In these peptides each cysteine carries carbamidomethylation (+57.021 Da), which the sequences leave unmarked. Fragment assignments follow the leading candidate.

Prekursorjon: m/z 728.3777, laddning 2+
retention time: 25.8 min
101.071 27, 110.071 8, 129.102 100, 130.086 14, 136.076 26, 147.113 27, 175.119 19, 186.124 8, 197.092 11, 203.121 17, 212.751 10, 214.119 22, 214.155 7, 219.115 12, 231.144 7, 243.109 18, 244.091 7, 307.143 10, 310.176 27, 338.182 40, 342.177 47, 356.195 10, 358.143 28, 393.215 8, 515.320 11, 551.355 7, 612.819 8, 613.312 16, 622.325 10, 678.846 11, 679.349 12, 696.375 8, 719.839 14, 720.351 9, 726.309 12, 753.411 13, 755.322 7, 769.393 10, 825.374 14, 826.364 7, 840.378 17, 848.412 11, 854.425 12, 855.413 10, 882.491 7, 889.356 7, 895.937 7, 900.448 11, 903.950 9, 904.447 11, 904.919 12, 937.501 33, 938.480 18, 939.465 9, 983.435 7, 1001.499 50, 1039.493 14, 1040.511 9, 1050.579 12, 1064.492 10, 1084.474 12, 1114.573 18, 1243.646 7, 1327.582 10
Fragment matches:
- y1 +K, 147.113
- y2 +Y, 310.176
- y4 +KL, 551.355
- y6 +SD, 753.411
- y7 +M(ox), 900.448
- y8 +T, 1001.499
- y9 +I, 1114.573
- y11^2 +NQ, 678.846
- b2 +VN, 214.119
- b3 +Q, 342.177
- y1-H2O, 129.102
- y1-NH3, 130.086
- y8-CH4SO, 937.501
- y9-CH4SO, 1050.579
- y10-H2O^2, 612.819
- y10-NH3^2, 613.312
- b2-NH3, 197.092
- a2, 186.124
- precursor-CH4SO^2, 696.375
- internal NQI, 356.195
- imm. Q, 101.071
- imm. Y, 136.076
- y11^2 isotope, 679.349
Candidate sequences: {"VNQITM(ox)SDKLYK": "99%"}
Mods: oxidation on M6
Chemical formula: C63H106N16O21S
Calculated mass: 1454.7439 Da
Mass error: -2.1 ppm
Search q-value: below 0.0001
Source protein: Nebulin (Neb, A0A571BF58)
Location: 1769-1780
Protein's organism: Mus musculus
Order not shown by the fragments: S7-D8, K9-L10

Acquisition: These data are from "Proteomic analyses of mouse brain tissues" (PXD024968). organism=Mus musculus. Proteolysis was carried out with trypsin. Instrument: Q Exactive HF (fragmentation by HCD).